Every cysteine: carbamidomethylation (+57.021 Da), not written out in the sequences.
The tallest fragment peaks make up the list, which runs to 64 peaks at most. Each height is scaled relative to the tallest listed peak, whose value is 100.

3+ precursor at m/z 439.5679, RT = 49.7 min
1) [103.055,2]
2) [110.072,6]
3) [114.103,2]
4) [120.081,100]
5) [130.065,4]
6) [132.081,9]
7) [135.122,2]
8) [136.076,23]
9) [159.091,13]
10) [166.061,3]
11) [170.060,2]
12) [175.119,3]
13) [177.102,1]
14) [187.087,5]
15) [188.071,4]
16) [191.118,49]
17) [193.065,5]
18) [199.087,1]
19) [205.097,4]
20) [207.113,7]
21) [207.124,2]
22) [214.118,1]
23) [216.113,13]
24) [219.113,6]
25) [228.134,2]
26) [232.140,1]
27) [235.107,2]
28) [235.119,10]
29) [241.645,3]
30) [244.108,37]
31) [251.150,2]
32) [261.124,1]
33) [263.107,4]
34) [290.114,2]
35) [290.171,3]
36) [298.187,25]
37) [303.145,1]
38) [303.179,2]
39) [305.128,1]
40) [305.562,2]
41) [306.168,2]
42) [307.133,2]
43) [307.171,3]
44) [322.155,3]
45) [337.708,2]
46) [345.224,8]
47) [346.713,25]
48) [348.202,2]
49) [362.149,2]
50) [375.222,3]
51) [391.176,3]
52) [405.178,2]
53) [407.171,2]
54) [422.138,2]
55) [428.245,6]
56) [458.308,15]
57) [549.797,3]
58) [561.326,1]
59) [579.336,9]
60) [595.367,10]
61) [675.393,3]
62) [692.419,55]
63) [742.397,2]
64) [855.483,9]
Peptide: AFGWYPHLGRL [confident, 99%]
Explained intensity: 81%; Bond coverage: 6 of 10; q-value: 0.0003; From protein: Lactadherin (Mfge8, P21956); Residues: 337-347; Organism: Mus musculus; Cleavage: one end was not made by the enzyme; Order not fixed by the main ion series: A1-F2, G3-W4, G9-L11
Identified fragments: 120.081 -> imm(F), 692.419 -> y6, 191.118 -> a2, 244.108 -> int GW, 298.187 -> y5²⁺, 346.713 -> y6²⁺, 136.076 -> imm(Y), 458.308 -> y4, 216.113 -> int GW-CO, 159.091 -> imm(W), 595.367 -> y5, 235.119 -> int PH, 855.483 -> y7, 345.224 -> y3, 219.113 -> b2, 428.245 -> y7²⁺, 110.072 -> imm(H), 205.097 -> int FG, 675.393 -> y6-NH3, 391.176 -> int FGW, 549.797 -> y9²⁺, 207.124 -> int PH-CO, 407.171 -> int GWY, 348.202 -> int PHL, 251.150 -> int HL, 177.102 -> int FG-CO, 261.124 -> int YP, 561.326 -> int PHLGR

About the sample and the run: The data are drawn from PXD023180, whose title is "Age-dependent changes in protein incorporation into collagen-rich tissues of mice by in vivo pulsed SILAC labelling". The material is from Mus musculus. Recorded for this sample: treatment: pulsed SILAC heavy lysine diet. Cleavage enzyme: trypsin. Fragmented using HCD.